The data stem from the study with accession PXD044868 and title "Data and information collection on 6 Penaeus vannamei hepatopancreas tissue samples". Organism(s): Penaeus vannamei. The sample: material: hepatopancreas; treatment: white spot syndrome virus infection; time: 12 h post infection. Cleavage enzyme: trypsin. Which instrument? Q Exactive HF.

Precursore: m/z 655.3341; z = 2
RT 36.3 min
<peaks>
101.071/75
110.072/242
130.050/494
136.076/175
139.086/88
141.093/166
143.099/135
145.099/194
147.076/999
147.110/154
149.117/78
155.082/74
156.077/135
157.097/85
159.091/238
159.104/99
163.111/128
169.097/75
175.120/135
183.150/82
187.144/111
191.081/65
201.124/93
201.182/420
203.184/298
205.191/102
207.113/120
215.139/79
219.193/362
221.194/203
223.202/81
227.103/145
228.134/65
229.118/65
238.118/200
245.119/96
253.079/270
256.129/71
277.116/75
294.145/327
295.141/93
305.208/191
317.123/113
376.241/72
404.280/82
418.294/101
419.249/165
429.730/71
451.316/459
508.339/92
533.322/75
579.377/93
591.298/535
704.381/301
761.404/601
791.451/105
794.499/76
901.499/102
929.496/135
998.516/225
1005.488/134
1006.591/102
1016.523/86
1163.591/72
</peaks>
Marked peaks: y1 (147.076) | y2 (294.145) | b1 (419.249) | b3 (591.298) | b4 (704.381) | b5 (761.404) | b7 (929.496) | b8 (1016.523) | b9 (1163.591) | y1-NH3 (130.050) | y2-NH3 (277.116) | b8-H2O (998.516) | a7 (901.499) | int(PAS-H2O) (238.118) | int(PAS) (256.129) | immonium Q (101.071) | tag ion (305.208)
Best candidate: (+304.21)-NGDLGPASFQ [99%]
Modified residues: an iTRAQ 8-plex tag on the N-terminus
Monoisotopic mass: 1308.6617 Da
Explained intensity: 42%
Cleavages seen: 7 of 9